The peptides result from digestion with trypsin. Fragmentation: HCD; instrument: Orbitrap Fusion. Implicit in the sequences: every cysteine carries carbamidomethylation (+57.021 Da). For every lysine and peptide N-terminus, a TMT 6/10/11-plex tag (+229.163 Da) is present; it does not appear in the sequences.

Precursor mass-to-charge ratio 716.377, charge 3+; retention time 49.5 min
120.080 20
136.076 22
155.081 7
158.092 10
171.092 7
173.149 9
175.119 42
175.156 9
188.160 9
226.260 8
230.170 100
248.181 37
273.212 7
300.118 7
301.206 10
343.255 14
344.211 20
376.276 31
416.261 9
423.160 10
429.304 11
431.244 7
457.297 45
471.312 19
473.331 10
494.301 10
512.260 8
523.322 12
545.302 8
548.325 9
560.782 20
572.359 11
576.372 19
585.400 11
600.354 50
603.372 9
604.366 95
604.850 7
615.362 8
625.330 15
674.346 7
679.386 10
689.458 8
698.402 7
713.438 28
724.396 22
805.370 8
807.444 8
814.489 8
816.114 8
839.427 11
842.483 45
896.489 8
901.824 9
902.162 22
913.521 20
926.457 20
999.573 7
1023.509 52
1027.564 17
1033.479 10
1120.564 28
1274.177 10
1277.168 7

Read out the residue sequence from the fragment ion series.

Given a precursor m/z of 716.377 and a charge of 3+, the neutral mass equals 2146.109 Da.

Reading from the C-terminal end, the y series starts at water plus a proton (19.018):
y1 175.119: +156.101 = R
y? 625.330: +450.211 = a stretch that the mass alone does not identify
y? 724.396: +99.066 = V
y? 839.427: +115.031 = D
y? 926.457: +87.030 = S
y? 1023.509: +97.052 = P
y? 1120.564: +97.055 = P
From the final y ion to the whole peptide (MH+): 1026.55 = a stretch that the mass alone does not identify

b series read N-terminus first; origin at a proton (1.007):
b1 343.255: +342.248 = L/I with the terminal +229.16
b2 471.312: +128.057 = Q
b3 600.354: +129.042 = E
b4 713.438: +113.084 = L/I
b5 842.483: +129.045 = E
b6 913.521: +71.038 = A
b7 1027.564: +114.043 = N

These singly charged ions give only part of the sequence: LQELEANPPSDV(450.211 Da)R. Read L as L or I.

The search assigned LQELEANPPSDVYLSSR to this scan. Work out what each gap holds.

450.211 Da is YLSS, whose residues add up to 450.211.
Peptide mass: 2146.111 Da (calculated).

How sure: firm, 99%
Peak labels: 136.076 is immonium Y, 158.092 is y1-NH3, 175.119 is y1, 230.170 is cleaved tag, 300.118 is internal PSD, 343.255 is b1, 471.312 is b2, 512.260 is y9²⁺, 560.782 is y10²⁺, 572.359 is a3, 600.354 is b3, 625.330 is y5, 713.438 is b4, 724.396 is y6, 814.489 is a5, 839.427 is y7, 842.483 is b5, 896.489 is b6-NH3, 913.521 is b6, 926.457 is y8, 999.573 is a7, 1023.509 is y9, 1027.564 is b7, 1120.564 is y10